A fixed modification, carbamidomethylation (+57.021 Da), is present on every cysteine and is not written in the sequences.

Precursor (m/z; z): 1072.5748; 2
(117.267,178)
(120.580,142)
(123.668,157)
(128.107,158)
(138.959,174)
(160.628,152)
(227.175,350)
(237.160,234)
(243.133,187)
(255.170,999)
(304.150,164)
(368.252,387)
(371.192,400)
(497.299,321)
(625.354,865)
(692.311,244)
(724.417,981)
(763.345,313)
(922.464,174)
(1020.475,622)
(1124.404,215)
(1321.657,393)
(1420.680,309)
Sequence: [+42.0106]-LVLEQVVTSIASVADTAEEK (weak, 40%)
What each peak is:
(117.267,178) [?]
(120.580,142) [?]
(123.668,157) [?]
(128.107,158) [a1]
(138.959,174) [?]
(160.628,152) [?]
(227.175,350) [a2]
(237.160,234) [b2-H2O]
(243.133,187) [int LE]
(255.170,999) [b2]
(304.150,164) [?]
(368.252,387) [b3]
(371.192,400) [int LEQ]
(497.299,321) [b4]
(625.354,865) [b5]
(692.311,244) [y6]
(724.417,981) [b6]
(763.345,313) [y7]
(922.464,174) [?]
(1020.475,622) [y10]
(1124.404,215) [?]
(1321.657,393) [y13]
(1420.680,309) [?]

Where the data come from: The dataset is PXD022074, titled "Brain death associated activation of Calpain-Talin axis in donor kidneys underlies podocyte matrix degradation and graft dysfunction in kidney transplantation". Sample source (organism): Homo sapiens. The sample: run type: fraction series; material: kidney cortex biopsy, pooled; fraction: gel slice 07. Protein digestion was performed with trypsin. Data acquired on Q Exactive HF.